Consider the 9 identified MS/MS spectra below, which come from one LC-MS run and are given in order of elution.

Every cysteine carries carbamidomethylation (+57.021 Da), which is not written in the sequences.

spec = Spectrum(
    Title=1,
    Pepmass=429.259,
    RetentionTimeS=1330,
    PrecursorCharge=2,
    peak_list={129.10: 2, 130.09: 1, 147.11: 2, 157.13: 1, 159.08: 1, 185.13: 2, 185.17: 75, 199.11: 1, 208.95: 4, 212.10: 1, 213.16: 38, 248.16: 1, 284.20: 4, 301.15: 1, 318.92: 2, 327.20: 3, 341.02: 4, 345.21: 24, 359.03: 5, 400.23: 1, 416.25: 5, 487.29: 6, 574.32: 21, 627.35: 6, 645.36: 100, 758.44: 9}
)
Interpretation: VLASAAPTK
Assignment confidence: 0.99
Not ruled out: nothing close
Theoretical neutral mass: 856.5018 Da | Intensity explained: 94% | Cleavages seen: 8 of 8
Fragment matches: y1 147.11, y2 248.16, y3 345.21, y4 416.25, y5 487.29, y6 574.32, y7 645.36, y8 758.44, b2 213.16, b3 284.20, y1-H2O 129.10, y1-NH3 130.09, y3-H2O 327.20, y7-H2O 627.35, a2 185.17, int(AS) 159.08, int(PT) 199.11, int(ASAA) 301.15

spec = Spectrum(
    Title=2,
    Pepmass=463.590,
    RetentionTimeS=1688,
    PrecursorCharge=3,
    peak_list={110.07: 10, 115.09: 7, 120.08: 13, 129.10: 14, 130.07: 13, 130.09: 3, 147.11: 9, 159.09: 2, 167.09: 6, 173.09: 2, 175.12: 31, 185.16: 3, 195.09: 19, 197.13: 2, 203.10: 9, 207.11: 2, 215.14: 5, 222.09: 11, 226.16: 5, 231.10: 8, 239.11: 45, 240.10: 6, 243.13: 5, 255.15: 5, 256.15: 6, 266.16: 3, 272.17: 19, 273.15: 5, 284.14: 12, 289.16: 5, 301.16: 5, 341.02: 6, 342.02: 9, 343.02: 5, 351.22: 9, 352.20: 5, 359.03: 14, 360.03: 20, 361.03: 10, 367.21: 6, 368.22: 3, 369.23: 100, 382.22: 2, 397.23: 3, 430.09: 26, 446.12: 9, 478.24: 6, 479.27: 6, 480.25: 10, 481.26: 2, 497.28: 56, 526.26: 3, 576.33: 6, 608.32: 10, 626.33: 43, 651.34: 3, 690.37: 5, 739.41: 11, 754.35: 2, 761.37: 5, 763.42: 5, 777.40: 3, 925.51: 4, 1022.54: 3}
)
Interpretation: THKPWLEQPPR
Assignment confidence: 0.90
Not ruled out: nothing close
Theoretical neutral mass: 1387.7361 Da | Intensity explained: 60% | Cleavages seen: 8 of 10
Fragment matches: y1 175.12, y2 272.17, y3 369.23, y4 497.28, y5 626.33, y6 739.41, y8 1022.54, b2 239.11, b3 367.21, b6 763.42, b6 2+ 382.22, y2-NH3 255.15, y3-H2O 351.22, y3-NH3 352.20, y4-H2O 479.27, y4-NH3 480.25, y5-H2O 608.32, int(LE-CO) 215.14, int(KP) 226.16, int(LE) 243.13, int(PW-CO) 256.15, int(HK) 266.16, int(PW) 284.14, int(PWL) 397.23, int(PWLE) 526.26, Imm-H 110.07, Imm-W 159.09

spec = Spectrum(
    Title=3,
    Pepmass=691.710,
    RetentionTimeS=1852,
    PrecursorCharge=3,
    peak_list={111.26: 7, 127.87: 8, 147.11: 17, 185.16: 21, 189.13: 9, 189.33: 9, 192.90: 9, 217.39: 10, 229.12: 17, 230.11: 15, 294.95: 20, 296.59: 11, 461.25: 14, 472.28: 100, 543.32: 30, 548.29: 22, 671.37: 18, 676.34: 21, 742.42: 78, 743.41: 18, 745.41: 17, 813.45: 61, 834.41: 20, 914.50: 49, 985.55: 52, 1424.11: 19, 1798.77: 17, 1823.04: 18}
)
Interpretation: QTIIHATHSVATAAQAPVEK
Assignment confidence: 0.90
Not ruled out: nothing close
Theoretical neutral mass: 2072.1015 Da | Intensity explained: 62% | Cleavages seen: 9 of 19
Fragment matches: y1 147.11, y4 472.28, y5 543.32, y6 671.37, y7 742.42, y8 813.45, y9 914.50, y10 985.55, b2 230.11, int(VE) 229.12

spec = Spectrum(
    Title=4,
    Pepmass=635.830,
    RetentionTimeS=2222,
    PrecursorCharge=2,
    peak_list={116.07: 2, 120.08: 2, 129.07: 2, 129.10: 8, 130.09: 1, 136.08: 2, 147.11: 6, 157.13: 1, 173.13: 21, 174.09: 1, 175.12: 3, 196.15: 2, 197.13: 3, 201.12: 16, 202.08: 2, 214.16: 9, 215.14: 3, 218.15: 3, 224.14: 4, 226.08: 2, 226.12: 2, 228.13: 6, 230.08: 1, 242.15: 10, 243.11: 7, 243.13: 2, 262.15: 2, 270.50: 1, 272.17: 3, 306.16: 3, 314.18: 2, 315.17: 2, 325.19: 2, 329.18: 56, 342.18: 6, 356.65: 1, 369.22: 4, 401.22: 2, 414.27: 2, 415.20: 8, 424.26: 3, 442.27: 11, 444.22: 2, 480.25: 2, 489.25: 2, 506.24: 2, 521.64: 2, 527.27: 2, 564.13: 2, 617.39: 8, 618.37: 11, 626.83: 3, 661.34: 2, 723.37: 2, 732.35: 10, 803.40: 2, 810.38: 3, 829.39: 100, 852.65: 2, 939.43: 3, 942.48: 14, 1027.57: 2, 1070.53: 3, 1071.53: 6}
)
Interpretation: TVQLPPEAEMR
Assignment confidence: 0.99
Not ruled out: nothing close
Theoretical neutral mass: 1269.6387 Da | Intensity explained: 64% | Cleavages seen: 6 of 10
Fragment matches: y1 175.12, y2 306.16, y4 506.24, y7 829.39, y7 2+ 415.20, y8 942.48, y9 1070.53, b2 201.12, b3 329.18, b4 442.27, b4-H2O 424.26, a2 173.13, a4 414.27, int(QL-CO) 214.16, int(VQ) 228.13, int(QL) 242.15

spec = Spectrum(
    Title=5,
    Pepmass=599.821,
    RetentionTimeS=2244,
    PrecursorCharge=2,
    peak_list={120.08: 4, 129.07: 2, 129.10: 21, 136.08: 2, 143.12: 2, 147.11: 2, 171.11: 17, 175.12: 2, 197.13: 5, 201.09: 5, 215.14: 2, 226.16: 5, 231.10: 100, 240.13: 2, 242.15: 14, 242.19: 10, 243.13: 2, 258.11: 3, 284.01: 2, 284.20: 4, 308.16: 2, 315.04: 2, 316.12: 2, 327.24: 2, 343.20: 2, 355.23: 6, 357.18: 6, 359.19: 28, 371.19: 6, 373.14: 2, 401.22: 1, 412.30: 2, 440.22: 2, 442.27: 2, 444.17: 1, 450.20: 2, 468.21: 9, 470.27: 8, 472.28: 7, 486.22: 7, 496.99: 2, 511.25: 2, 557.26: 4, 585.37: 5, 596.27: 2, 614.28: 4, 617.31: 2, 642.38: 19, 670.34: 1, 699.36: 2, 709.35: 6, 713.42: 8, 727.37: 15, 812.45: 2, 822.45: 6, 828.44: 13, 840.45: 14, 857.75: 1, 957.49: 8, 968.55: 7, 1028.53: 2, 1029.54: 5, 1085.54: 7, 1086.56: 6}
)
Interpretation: LGAEDAGLLKPD
Assignment confidence: 0.99
Not ruled out: nothing close
Theoretical neutral mass: 1197.6241 Da | Intensity explained: 80% | Cleavages seen: 10 of 11
Fragment matches: y2 231.10, y3 359.19, y4 472.28, y5 585.37, y6 642.38, y7 713.42, y8 828.44, y9 957.49, y10 1028.53, y11 1085.54, b2 171.11, b3 242.15, b4 371.19, b5 486.22, b6 557.26, b7 614.28, b8 727.37, b9 840.45, b10 968.55, b5-H2O 468.21, b7-H2O 596.27, b8-H2O 709.35, b9-H2O 822.45, a2 143.12, a4 343.20, int(GA) 129.07, int(AE) 201.09, int(KP) 226.16, int(LK) 242.19, int(GAE) 258.11, int(GLL) 284.20, int(AED) 316.12, int(AGLL) 355.23, int(DAGL) 357.18, int(GAED) 373.14

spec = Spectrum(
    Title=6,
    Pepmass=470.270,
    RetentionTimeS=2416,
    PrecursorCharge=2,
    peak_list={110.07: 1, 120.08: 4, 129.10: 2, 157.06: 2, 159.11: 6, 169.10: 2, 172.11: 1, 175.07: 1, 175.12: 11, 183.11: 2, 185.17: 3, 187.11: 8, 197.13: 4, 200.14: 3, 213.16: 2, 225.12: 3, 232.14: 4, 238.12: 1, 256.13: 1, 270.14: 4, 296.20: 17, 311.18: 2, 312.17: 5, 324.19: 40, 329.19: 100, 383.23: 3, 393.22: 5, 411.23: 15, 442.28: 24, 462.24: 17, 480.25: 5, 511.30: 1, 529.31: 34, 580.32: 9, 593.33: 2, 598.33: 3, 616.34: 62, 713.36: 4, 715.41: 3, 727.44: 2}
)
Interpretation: [-17.0265]-QLVSSLPGR
Assignment confidence: 0.99
Not ruled out: nothing close
Theoretical neutral mass: 938.5185 Da | Intensity explained: 88% | Cleavages seen: 7 of 8
Fragment matches: y1 175.12, y2 232.14, y3 329.19, y4 442.28, y5 529.31, y6 616.34, y7 715.41, b2 225.12, b3 324.19, b4 411.23, y3-H2O 311.18, y3-NH3 312.17, y5-H2O 511.30, y6-H2O 598.33, b4-H2O 393.22, b5-H2O 480.25, b6-H2O 593.33, a2 197.13, a3 296.20, a4 383.23, int(SS-H2O) 157.06, int(VS-CO) 159.11, int(VS-H2O) 169.10, int(SS) 175.07, int(LV-CO) 185.17, int(VS) 187.11, int(LV) 213.16

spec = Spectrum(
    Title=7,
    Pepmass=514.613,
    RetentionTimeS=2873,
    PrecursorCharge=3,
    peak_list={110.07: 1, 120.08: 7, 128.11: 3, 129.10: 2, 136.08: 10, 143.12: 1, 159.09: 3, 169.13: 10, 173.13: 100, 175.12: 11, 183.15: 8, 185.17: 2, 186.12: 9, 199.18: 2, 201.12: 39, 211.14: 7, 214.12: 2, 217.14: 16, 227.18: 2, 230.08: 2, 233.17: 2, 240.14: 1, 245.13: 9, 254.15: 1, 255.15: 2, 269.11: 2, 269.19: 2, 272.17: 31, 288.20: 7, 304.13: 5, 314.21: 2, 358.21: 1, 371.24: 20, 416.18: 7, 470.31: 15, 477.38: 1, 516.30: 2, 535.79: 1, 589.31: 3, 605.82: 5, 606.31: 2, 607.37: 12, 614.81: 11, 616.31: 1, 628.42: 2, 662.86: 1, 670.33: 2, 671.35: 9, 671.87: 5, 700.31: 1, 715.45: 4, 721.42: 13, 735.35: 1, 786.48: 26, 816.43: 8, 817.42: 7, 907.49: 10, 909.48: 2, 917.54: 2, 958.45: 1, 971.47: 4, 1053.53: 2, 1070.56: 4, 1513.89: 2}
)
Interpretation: SLIGTYWNHVVPR
Assignment confidence: 0.99
Not ruled out: nothing close
Theoretical neutral mass: 1540.8150 Da | Intensity explained: 65% | Cleavages seen: 10 of 12
Fragment matches: y1 175.12, y2 272.17, y3 371.24, y3 2+ 186.12, y4 470.31, y5 607.37, y6 721.42, y7 907.49, y8 1070.56, y8 2+ 535.79, y10 2+ 614.81, y11 2+ 671.35, b2 201.12, b3 314.21, y2-NH3 255.15, y8-NH3 1053.53, y10-H2O 2+ 605.82, y10-NH3 2+ 606.31, a2 173.13, int(LI-CO) 199.18, int(LI) 227.18, Imm-H 110.07, Imm-Y 136.08, Imm-W 159.09

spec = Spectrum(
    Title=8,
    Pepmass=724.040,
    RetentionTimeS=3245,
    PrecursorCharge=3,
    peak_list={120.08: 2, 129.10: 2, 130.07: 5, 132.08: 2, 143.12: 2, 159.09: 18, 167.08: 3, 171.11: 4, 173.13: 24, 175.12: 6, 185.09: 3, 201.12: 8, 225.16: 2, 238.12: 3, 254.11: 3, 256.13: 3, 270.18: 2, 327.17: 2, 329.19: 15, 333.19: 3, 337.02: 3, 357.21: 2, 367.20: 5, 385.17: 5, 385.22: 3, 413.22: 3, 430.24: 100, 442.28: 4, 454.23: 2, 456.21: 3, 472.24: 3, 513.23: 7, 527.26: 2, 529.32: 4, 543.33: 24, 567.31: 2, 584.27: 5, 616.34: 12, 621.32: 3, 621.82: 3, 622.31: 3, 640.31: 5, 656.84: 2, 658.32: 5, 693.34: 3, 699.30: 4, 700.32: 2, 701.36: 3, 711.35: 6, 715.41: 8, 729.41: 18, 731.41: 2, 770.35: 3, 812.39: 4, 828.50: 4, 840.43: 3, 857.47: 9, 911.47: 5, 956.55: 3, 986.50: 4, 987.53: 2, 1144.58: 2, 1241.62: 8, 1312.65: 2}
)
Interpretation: TVPSSLSWAPSAEQWLPGTR
Assignment confidence: 0.99
Not ruled out: nothing close
Theoretical neutral mass: 2169.0855 Da | Intensity explained: 68% | Cleavages seen: 12 of 19
Fragment matches: y1 175.12, y3 333.19, y4 430.24, y5 543.33, y6 729.41, y7 857.47, y8 986.50, y10 1144.58, y11 1241.62, y11 2+ 621.32, y12 1312.65, y12 2+ 656.84, b2 201.12, b5 472.24, y4-NH3 413.22, b4-H2O 367.20, b5-H2O 454.23, b6-H2O 567.31, b8-H2O 840.43, b9-H2O 911.47, a2 173.13, a3 270.18, int(PS-H2O) 167.08, int(PS) 185.09, int(APS-H2O) 238.12, int(APS) 256.13, int(PSAEQ) 513.23, int(PSSLSW) 658.32, Imm-W 159.09, y11 2+ M+1 621.82

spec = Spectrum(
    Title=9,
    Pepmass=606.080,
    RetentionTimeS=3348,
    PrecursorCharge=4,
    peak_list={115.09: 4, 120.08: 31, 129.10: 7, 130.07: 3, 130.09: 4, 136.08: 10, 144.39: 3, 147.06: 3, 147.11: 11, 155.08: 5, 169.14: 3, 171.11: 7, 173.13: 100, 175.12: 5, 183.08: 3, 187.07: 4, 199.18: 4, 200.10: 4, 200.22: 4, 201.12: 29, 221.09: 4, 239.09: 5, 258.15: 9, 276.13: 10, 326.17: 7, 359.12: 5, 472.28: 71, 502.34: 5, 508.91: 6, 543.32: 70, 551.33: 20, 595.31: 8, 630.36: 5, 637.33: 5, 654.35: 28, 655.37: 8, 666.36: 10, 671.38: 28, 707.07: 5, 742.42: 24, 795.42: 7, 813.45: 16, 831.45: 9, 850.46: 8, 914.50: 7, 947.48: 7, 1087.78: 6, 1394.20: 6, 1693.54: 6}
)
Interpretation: SLFQTIIHATHSVATAAQAPVEK as its M+1 isotope
Assignment confidence: 0.90
Not ruled out: nothing close
Theoretical neutral mass: 2419.2860 Da | Intensity explained: 73% | Cleavages seen: 8 of 22
Fragment matches: y1 147.11, y4 472.28, y5 543.32, y6 671.38, y7 742.42, y8 813.45, y9 914.50, b2 201.12, y1-H2O 129.10, y1-NH3 130.09, y2-H2O 258.15, y6-NH3 654.35, b16-NH3 2+ 831.45, a2 173.13, int(VA) 171.11, int(AQ) 200.10, int(FQ) 276.13, int(PVE) 326.17, Imm-F 120.08

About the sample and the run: The sample was sourced from Homo sapiens. The technique used to fragment the peptides was HCD.